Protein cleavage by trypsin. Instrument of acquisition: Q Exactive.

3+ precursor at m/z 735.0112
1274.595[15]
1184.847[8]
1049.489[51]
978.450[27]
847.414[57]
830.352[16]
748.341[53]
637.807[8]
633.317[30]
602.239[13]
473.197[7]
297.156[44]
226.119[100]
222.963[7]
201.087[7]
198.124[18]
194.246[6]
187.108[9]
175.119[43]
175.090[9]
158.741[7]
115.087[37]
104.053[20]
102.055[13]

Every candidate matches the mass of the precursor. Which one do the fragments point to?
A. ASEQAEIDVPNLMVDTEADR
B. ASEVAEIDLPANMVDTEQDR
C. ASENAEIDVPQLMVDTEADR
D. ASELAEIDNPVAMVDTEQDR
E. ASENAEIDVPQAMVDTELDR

Option E, ASENAEIDVPQAMVDTELDR.

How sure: firm
Identified fragments: 175.12 y(1) | 633.32 y(5) | 748.34 y(6) | 847.41 y(7) | 978.45 y(8) | 1049.49 y(9) | 1274.60 y(11) | 637.81 y(11)++ | 473.20 b(5) | 602.24 b(6) | 830.35 b(8) | 198.12 internal PQ-CO | 201.09 internal AE | 226.12 internal PQ | 297.16 internal PQA | 102.06 E immonium | 104.05 M immonium